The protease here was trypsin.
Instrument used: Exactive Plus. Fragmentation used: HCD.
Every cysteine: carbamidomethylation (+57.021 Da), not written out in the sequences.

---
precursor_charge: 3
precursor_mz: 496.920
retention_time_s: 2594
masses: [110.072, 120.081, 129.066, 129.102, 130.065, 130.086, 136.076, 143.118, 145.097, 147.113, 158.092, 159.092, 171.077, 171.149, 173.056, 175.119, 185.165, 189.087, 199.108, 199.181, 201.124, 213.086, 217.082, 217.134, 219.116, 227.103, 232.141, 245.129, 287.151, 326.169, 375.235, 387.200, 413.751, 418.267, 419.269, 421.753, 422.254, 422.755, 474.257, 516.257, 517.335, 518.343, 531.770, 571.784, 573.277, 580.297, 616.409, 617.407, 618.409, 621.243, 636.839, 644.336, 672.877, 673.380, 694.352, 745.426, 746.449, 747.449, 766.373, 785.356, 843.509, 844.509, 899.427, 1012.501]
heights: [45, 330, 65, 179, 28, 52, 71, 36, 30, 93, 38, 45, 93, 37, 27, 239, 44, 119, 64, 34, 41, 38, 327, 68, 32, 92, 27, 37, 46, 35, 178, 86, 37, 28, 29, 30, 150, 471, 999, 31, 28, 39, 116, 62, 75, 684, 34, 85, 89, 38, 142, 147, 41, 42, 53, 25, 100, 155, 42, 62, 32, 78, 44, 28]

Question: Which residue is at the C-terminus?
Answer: Arginine [R].

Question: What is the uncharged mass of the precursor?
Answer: Mass (neutral) 1487.738 Da, computed as (m/z − 1.00728) × 3.

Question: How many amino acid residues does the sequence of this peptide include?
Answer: Peptide length = 13 residues.

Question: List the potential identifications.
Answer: TDIPDFRPGDTVR
Assignment confidence: 0.99

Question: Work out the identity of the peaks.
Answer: [(120.081, "F immonium"), (158.092, "y1-NH3"), (173.056, "GD internal"), (175.119, "y1"), (189.087, "a2"), (201.124, "TV internal"), (213.086, "PD internal"), (217.082, "b2"), (326.169, "DIP internal"), (375.235, "y3"), (387.200, "y10³⁺"), (474.257, "y8²⁺"), (516.257, "PDFR internal"), (531.770, "y9²⁺"), (571.784, "y10-NH3²⁺"), (580.297, "y10²⁺"), (636.839, "y11²⁺"), (644.336, "y6"), (694.352, "y12²⁺")]